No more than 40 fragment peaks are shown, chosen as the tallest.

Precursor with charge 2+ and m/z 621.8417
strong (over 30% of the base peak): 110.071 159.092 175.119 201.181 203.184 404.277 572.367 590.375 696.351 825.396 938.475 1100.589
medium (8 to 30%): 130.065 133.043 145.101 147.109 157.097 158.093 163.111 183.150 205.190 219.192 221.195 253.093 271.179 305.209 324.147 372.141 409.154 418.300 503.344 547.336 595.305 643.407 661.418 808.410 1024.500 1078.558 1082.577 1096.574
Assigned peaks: 175.119 -> y1 +R, 595.305 -> y4 +C(cam)FL, 696.351 -> y5 +T, 825.396 -> y6 +E, 418.300 -> b1 +(itraq8)-L, 547.336 -> b2 +E, 808.410 -> b4 +TC(cam), 158.093 -> y1-NH3, 271.179 -> y2-NH3, 409.154 -> int(TC(cam)F), 133.043 -> C(cam) immonium
Candidate peptides:
  (itraq8)-LETC(cam)FLR | 99%
Formula: C48[13C]7H91N14[15N]O15S; Theoretical neutral mass: 1241.6745 Da; Mass error: -4.5 ppm; Matched intensity: 26%; Bonds covered: 5 of 6; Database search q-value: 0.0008; Precursor neutral mass: 1241.669 Da; Order taken from the database: F5-L6

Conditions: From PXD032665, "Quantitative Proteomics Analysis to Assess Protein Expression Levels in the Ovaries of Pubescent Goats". The sample derives from Capra hircus. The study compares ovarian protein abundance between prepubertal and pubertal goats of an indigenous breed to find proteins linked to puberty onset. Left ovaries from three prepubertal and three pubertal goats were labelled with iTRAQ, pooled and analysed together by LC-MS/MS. Recorded for this sample: strain: Anhui white goat; material: ovary; itraq mix: prepubertal and pubertal ovaries. Proteolysis was carried out with trypsin. Instrument: Q Exactive HF.